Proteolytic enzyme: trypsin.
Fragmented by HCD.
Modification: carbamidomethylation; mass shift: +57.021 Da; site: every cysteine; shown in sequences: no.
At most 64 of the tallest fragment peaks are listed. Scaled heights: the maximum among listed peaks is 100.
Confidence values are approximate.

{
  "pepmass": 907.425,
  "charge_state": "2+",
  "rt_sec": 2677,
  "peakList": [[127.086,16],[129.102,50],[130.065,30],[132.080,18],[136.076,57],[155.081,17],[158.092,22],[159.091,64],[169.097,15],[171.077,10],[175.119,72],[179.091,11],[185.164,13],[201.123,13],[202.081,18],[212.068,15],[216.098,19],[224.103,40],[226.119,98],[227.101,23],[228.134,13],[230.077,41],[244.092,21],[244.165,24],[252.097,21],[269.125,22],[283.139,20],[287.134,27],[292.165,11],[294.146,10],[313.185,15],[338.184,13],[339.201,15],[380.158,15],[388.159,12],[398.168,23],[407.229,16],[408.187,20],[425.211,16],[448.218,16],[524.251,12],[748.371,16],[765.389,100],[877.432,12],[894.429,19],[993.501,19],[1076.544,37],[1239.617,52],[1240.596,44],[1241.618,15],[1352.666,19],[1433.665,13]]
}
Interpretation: DGPQLYM(ox)VEPSGVSYR
Chance of being right: 90%
Calculated monoisotopic mass: 1812.8353 Da | Share of listed intensity explained: 36% | Backbone bonds with an ion: 7 of 15
Peaks accounted for:
* 175.119 = y1
* 338.184 = y2
* 425.211 = y3
* 765.389 = y7
* 894.429 = y8
* 993.501 = y9
* 398.168 = b4
* 158.092 = y1-NH3
* 408.187 = y3-NH3
* 1076.544 = y10-CH4SO
* 252.097 = b3-H2O
* 380.158 = b4-H2O
* 283.139 = internal-GPQ
* 339.201 = internal-PQL
* 748.371 = internal-PQLYM(ox)V
* 136.076 = immonium Y